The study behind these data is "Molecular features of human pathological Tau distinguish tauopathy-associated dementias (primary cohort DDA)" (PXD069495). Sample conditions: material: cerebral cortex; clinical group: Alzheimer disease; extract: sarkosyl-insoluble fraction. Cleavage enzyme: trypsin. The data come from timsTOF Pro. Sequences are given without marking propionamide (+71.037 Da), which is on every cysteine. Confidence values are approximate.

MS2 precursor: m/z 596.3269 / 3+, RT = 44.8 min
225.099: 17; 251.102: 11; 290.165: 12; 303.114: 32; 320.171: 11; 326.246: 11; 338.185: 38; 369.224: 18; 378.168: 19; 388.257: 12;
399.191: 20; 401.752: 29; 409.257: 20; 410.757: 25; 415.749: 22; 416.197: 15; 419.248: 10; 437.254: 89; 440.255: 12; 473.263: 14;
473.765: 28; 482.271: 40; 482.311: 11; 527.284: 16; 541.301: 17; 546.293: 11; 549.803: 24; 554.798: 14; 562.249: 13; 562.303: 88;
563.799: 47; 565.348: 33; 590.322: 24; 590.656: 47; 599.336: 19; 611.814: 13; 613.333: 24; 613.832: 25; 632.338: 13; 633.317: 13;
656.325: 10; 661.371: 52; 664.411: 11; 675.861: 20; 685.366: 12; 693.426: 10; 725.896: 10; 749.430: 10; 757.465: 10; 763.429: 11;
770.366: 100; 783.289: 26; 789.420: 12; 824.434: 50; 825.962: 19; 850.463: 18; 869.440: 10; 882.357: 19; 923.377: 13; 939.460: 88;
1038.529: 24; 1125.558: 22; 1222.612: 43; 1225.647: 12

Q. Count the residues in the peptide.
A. The peptide has 15 residues.

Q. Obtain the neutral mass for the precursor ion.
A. First m/z − 1.00728, then × 3: 1785.959 Da.

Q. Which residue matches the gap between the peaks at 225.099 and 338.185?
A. Between the peaks lies a gap of 113.086, matching leucine or isoleucine (L/I), for which the residue mass is 113.084.

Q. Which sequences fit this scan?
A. HSLVKPSVDYVCQLK
Assignment confidence: 99%

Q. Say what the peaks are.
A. b2 225.099, CQ internal 303.114, b3-H2O 320.171, b3 338.185, VDY internal 378.168, y3 388.257, PSVD internal 399.191, a4 409.257, b8-H2O++ 415.749, CQL internal 416.197, b4-H2O 419.248, b4 437.254, b9-H2O++ 473.263, b9++ 482.271, b10-H2O++ 554.798, PSVDY internal 562.249, y4 562.303, b10++ 563.799, b5 565.348, prec-H2O+++ 590.322, prec-NH3+++ 590.656, y10++ 611.814, b11++ 613.333, b11++ 13C 613.832, y5 661.371, y11++ 675.861, b7 749.430, y6 824.434, y7 939.460, y8 1038.529, y9 1125.558, y10 1222.612, b11 1225.647

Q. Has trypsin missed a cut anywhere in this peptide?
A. Zero.

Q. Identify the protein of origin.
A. Glutathione S-transferase LANCL1 (LANCL1, O43813), residues 241 to 255.

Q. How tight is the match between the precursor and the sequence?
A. Error +7.9 ppm vs. calculated m/z 596.3222.

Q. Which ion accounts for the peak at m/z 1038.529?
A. At m/z 1038.529 the ion is y8, which denotes the last 8 residues (VDYVCQLK), charge 1+.